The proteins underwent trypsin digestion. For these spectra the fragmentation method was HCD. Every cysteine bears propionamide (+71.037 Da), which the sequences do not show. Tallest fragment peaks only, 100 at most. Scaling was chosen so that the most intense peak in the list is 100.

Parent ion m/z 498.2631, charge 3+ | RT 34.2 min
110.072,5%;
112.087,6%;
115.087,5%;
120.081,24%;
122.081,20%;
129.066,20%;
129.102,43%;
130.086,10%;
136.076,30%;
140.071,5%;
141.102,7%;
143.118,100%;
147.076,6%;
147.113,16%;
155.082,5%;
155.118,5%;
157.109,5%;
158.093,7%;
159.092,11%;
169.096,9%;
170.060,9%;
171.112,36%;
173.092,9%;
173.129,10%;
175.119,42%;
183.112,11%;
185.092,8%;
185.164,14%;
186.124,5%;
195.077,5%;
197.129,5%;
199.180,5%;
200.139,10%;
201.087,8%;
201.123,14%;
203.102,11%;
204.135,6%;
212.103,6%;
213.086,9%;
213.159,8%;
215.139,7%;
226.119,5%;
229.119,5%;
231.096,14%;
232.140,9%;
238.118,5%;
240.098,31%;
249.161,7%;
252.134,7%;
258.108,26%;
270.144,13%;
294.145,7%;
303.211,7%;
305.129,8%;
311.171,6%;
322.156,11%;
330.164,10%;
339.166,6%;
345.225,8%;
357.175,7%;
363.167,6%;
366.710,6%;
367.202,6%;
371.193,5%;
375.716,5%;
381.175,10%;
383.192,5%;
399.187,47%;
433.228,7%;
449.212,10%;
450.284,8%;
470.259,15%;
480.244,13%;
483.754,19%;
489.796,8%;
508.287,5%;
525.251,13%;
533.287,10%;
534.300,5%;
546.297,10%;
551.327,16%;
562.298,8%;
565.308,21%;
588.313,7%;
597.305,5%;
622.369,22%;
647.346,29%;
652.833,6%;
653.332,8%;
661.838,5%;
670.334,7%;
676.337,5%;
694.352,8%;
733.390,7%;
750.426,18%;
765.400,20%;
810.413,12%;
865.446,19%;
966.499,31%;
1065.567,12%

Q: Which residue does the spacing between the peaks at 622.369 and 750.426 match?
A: The two peaks differ by 128.057; this matches glutamine (Q), residue mass 128.059.

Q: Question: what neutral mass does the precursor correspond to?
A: From (m/z − 1.00728) × 3 we get 1491.767 Da.

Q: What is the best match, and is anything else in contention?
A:
1) AVEQVTDQATFKR 99%

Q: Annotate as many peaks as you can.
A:
  175.12 y1
  303.21 y2
  450.28 y3
  551.33 y4
  622.37 y5
  750.43 y6
  375.72 y6^2
  865.45 y7
  433.23 y7^2
  966.50 y8
  483.75 y8^2
  1065.57 y9
  533.29 y9^2
  661.84 y11^2
  171.11 b2
  157.11 y1-18
  158.09 y1-17
  534.30 y4-17
  366.71 y6-18^2
  367.20 y6-17^2
  588.31 y10-18^2
  652.83 y11-18^2
  143.12 a2
  339.17 int(VEQ-18)
  357.18 int(VEQ)
  112.09 immonium R-17
  120.08 immonium F
  653.33 y11-18^2 isotope

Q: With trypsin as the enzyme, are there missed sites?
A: 1 found, after K12.

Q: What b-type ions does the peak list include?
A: b2.

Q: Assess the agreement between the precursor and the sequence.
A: The mass error is -0.5 ppm, as the calculated m/z is 498.2633.